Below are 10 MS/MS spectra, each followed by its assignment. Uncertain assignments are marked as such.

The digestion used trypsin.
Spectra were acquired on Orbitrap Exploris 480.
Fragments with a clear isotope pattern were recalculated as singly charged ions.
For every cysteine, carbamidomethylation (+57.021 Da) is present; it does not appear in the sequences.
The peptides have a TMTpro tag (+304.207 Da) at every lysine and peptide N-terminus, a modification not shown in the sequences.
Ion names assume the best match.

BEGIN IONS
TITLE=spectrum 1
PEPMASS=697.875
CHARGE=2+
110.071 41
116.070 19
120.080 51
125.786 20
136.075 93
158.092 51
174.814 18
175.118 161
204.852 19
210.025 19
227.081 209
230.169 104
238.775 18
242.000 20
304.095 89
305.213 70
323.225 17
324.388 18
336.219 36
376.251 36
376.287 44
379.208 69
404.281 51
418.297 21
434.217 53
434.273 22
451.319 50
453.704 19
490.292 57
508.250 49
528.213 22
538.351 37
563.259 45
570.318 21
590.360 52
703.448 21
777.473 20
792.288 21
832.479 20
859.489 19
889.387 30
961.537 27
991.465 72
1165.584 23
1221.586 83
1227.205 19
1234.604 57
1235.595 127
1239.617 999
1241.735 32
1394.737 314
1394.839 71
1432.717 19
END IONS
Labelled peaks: 158.09 y1-NH3 | 175.12 y1 | 305.21 tag ion | 376.29 a1 | 404.28 b1 | 434.22 y3 | 563.26 y4 | 590.36 b2 | 703.45 b3 | 832.48 b4 | 961.54 b5 | 991.47 y7 | 1394.74 precursor
Proposed peptides:
1. VWIEEQMR (0.75)
Measured neutral mass: 1393.735 Da

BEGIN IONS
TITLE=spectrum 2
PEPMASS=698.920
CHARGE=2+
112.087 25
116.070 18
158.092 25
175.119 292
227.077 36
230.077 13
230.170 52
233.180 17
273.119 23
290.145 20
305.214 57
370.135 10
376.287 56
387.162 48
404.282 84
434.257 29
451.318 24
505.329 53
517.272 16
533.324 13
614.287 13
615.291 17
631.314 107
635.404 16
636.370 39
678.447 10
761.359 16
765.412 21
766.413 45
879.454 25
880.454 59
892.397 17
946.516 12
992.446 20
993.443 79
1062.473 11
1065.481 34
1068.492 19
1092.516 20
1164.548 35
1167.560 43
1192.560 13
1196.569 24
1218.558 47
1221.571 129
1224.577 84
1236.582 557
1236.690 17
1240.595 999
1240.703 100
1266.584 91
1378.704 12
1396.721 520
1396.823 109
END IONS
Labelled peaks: 305.21 tag ion | 434.26 b1 | 451.32 y1 | 505.33 a2 | 533.32 b2 | 678.45 y3 | 946.52 b6 | 1396.82 precursor
Proposed peptides:
1. EVADNLK (0.25)
Measured neutral mass: 1395.825 Da

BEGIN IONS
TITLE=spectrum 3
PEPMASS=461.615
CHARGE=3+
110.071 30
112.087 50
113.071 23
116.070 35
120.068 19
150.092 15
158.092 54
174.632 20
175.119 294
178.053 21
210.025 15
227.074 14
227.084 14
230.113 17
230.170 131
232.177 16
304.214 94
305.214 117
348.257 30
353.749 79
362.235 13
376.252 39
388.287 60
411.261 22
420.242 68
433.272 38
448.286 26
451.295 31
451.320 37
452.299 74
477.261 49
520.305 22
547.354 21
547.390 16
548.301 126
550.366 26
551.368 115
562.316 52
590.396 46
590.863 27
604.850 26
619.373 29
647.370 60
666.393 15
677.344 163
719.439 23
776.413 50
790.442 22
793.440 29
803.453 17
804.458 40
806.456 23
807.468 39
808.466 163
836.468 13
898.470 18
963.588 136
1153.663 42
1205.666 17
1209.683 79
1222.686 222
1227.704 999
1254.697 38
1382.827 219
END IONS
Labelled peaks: 112.09 imm R-NH3 | 158.09 y1-NH3 | 175.12 y1 | 304.21 y2²⁺ | 305.21 tag ion | 348.26 a1 | 353.75 y3²⁺ | 376.25 b1 | 411.26 y4²⁺ | 433.27 b2 | 562.32 b3 | 590.40 y2-NH3 | 677.34 b4 | 776.41 b5 | 1382.83 precursor
Proposed peptides:
1. AGEDVKR (0.95)
Chemical formula: C47[13C]14H105N13[15N]4O18
Measured neutral mass: 1381.823 Da

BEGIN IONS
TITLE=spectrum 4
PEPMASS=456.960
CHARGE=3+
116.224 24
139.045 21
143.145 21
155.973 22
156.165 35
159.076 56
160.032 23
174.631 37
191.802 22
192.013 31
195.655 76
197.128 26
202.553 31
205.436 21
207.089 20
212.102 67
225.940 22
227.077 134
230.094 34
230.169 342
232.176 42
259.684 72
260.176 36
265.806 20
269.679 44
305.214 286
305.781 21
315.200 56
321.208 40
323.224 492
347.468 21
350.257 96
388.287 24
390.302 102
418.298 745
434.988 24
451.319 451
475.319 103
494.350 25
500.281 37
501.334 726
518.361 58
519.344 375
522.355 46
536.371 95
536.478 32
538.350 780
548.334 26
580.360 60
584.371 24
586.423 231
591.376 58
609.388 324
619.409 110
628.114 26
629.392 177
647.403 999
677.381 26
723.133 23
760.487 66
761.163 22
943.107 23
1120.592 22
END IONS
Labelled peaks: 159.08 internal AS | 269.68 y2²⁺ | 305.21 tag ion | 390.30 a1 | 418.30 b1 | 451.32 y1 | 501.33 b2-H2O | 519.34 b2 | 538.35 y2 | 591.38 y3-H2O | 609.39 y3 | 619.41 a3 | 629.39 b3-H2O | 647.40 b3 | 760.49 b4
Proposed peptides:
1. LTQLASK (0.90)
Chemical formula: C49[13C]14H111N11[15N]4O17
Measured neutral mass: 1367.858 Da

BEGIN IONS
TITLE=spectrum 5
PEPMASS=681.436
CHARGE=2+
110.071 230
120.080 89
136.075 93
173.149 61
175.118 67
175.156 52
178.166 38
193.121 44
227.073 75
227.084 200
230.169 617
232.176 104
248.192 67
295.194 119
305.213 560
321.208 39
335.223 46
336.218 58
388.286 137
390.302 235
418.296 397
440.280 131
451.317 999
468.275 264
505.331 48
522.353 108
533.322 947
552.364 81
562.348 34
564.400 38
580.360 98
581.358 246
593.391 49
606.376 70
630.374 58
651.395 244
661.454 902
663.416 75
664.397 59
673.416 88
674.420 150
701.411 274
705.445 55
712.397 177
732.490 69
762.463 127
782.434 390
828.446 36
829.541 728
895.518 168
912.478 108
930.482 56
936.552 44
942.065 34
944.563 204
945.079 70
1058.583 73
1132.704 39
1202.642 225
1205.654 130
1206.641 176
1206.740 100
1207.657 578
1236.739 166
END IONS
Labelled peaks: 305.21 tag ion | 390.30 a1 | 418.30 b1 | 451.32 y1 | 505.33 a2 | 533.32 b2 | 564.40 y2 | 630.37 b3 | 661.45 y3 | 673.42 a4 | 701.41 b4 | 732.49 y4 | 829.54 y5 | 944.56 y6
Proposed peptides:
1. IDPAPLK (0.90)
Chemical formula: C51[13C]14H110N10[15N]4O16
Measured neutral mass: 1360.857 Da

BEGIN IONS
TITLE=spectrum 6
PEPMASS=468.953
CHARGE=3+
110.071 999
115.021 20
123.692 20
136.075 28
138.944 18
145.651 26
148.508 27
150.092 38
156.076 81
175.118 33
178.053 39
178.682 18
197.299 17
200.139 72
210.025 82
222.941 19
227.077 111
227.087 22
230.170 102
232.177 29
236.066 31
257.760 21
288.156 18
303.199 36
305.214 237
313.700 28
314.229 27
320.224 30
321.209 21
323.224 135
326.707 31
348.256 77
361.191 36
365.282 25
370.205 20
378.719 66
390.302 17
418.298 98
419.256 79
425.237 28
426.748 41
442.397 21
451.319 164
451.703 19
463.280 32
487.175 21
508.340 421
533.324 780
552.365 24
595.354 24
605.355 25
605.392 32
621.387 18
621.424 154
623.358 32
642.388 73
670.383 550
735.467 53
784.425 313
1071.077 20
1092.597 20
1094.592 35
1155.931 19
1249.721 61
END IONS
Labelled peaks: 110.07 imm H | 305.21 tag ion | 390.30 a1 | 418.30 b1 | 451.32 y1 | 463.28 precursor-NH3³⁺ | 508.34 y2 | 533.32 b2 | 621.42 y3 | 642.39 a3 | 670.38 b3 | 735.47 y4 | 784.43 b4
Proposed peptides:
1. LDHNLGK (0.90)
Chemical formula: C50[13C]14H107N13[15N]4O17
Measured neutral mass: 1403.837 Da

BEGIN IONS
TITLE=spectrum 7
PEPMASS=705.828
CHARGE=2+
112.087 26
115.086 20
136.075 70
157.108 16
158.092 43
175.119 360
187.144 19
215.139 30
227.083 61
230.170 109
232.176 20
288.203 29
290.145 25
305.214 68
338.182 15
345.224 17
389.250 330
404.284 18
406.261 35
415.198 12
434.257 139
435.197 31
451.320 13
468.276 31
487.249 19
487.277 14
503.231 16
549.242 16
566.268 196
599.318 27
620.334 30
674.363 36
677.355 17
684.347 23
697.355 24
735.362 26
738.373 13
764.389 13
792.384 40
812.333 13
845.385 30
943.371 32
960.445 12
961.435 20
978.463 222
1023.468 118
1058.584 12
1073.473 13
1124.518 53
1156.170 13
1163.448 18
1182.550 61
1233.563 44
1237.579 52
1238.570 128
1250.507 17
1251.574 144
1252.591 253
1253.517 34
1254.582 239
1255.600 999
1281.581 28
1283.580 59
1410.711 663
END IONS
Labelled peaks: 112.09 imm R-NH3 | 136.08 imm Y | 157.11 y1-H2O | 158.09 y1-NH3 | 175.12 y1 | 305.21 tag ion | 338.18 y2 | 435.20 y3-NH3 | 468.28 b1 | 549.24 y4-NH3 | 566.27 y4 | 599.32 b2 | 812.33 y6 | 845.39 b4 | 943.37 y7 | 1073.47 b6
Proposed peptides:
1. YMMDNNYR (0.70)
Measured neutral mass: 1409.641 Da

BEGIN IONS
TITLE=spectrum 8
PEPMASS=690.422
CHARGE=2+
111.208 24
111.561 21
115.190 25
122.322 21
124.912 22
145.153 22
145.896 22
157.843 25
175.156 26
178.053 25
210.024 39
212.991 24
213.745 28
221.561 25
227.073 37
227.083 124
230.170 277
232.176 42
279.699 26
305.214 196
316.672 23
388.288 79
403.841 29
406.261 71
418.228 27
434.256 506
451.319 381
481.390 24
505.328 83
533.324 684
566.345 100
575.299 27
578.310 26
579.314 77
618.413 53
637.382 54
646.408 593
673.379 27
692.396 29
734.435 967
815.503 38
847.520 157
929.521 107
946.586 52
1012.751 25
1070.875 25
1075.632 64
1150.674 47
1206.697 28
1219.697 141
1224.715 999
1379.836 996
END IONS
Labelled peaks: 305.21 tag ion | 406.26 a1 | 434.26 b1 | 451.32 y1 | 505.33 a2 | 533.32 b2 | 566.35 y2 | 618.41 a3 | 637.38 y3 | 646.41 b3 | 734.44 y4 | 847.52 y5 | 929.52 b6 | 946.59 y6 | 1379.84 precursor
Proposed peptides:
1. EVLPADK (0.90)
Chemical formula: C50[13C]14H108N10[15N]4O18
Measured neutral mass: 1378.829 Da

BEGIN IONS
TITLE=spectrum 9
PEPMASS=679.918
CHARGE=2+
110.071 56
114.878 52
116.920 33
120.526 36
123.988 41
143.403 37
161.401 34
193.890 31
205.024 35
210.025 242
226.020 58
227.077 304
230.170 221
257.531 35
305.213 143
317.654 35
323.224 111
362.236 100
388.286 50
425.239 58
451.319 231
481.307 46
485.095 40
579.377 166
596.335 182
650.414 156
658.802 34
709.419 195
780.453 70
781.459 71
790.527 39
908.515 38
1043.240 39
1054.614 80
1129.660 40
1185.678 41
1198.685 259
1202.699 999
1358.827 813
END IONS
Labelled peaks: 305.21 tag ion | 362.24 b1 | 451.32 y1 | 481.31 a2 | 579.38 y2 | 596.34 b3 | 650.41 y3 | 709.42 b4 | 780.45 b5 | 908.52 b6 | 1358.83 precursor
Proposed peptides:
1. GFSLAQK (0.70)
Measured neutral mass: 1357.821 Da

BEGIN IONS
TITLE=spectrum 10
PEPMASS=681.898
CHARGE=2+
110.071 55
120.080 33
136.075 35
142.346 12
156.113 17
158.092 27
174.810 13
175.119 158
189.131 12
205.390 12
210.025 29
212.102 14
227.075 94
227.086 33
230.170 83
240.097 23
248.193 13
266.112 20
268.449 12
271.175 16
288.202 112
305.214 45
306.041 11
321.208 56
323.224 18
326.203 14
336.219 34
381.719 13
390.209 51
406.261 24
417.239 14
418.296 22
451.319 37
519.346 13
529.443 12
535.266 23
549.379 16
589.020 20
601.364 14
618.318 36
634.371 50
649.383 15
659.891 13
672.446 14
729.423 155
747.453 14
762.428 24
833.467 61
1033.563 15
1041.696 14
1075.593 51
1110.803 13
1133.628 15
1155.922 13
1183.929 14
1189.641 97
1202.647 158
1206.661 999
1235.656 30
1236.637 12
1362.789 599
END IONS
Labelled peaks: 158.09 y1-NH3 | 175.12 y1 | 271.18 y2-NH3 | 288.20 y2 | 305.21 tag ion | 406.26 b1 | 519.35 b2 | 601.36 y5 | 634.37 b3 | 729.42 y6 | 762.43 b4 | 833.47 b5 | 1075.59 b7 | 1362.79 precursor
Proposed peptides:
1. TLDQALEIR (0.98)
Chemical formula: C53[13C]7H104N14[15N]2O19
Measured neutral mass: 1361.781 Da